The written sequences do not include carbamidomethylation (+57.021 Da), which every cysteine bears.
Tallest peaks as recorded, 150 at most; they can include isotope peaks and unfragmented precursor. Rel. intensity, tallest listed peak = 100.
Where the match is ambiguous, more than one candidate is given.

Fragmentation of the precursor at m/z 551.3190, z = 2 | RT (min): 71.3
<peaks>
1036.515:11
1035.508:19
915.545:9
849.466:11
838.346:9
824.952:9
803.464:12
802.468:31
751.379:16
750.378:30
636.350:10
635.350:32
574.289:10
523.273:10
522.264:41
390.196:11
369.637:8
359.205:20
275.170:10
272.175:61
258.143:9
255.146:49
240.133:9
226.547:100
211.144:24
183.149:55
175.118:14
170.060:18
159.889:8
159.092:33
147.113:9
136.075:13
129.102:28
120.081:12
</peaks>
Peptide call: WISVLIDQK
Estimated probability: 99%
Molecular formula: C52H84N12O14
Calculated monoisotopic mass: 1100.6230 Da
Precursor error: +0.4 ppm
Intensity explained: 31%
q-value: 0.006
Observed mass: 1100.623 Da
Order not shown by the fragments: S3-I6
Labelled peaks: 129.10 y1-18; 147.11 y1; 159.09 imm(W); 258.14 y2-17; 272.18 a2; 275.17 y2; 359.21 a3; 390.20 y3; 802.47 y7; 803.46 y7 M+1; 915.55 y8

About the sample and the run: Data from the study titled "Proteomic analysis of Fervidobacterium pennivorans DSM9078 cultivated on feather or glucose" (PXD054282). Taxonomy: Fervidobacterium pennivorans DSM 9078. Proteolysis: trypsin. Measured on Orbitrap Exploris 480.